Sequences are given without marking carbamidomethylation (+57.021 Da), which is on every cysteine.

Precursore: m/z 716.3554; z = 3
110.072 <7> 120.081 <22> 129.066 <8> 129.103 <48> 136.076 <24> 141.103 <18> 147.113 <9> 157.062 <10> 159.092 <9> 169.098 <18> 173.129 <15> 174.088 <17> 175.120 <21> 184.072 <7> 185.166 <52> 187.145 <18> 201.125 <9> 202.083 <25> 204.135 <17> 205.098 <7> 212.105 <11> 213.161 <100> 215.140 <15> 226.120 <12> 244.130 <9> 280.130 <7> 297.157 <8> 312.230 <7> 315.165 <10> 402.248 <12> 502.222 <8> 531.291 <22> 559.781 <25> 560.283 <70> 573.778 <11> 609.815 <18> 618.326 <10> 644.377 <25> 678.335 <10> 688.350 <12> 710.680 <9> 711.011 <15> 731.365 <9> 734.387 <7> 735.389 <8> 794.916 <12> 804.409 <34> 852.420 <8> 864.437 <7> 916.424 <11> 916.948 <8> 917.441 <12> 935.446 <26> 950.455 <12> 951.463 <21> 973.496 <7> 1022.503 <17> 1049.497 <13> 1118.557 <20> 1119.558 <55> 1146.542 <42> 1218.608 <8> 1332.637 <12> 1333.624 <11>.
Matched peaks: 159.09 = imm. W, 174.09 = a2+, 175.12 = y1+, 184.07 = b2-H2O+, 202.08 = b2+, 297.16 = b3-H2O+, 315.17 = b3+, 402.25 = y3+, 531.29 = y4+, 573.78 = y9++, 644.38 = y5+, 710.68 = parent-NH3+++, 711.01 = parent-NH3+++ M+1, 794.92 = y12++, 804.41 = y6+, 852.42 = y13++, 916.95 = y14++, 917.44 = y7-H2O+, 935.45 = y7+, 973.50 = y15++, 1049.50 = y8+, 1146.54 = y9+, 1332.64 = y10+
Candidate: NSLEDKKWPNMCIEINR [very strong, 99%]
PTMs: only the fixed ones | Molecular formula: C91H147N27O29S2 | Monoisotopic mass: 2146.0299 Da | Mass error: +6.7 ppm | Matched intensity: 32% | Bonds covered: 13 of 16 | From protein: Rho GTPase-activating protein 29 (ARHGAP29, Q52LW3) | Position in protein: 782-798 | Residues the ladder does not order: N1-S2, I15-N16

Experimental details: Sample source (organism): Homo sapiens. Conditions of this sample: material: cell line; strain: OVCA433. Peptides were produced with trypsin as the protease. Method used for fragmentation: HCD.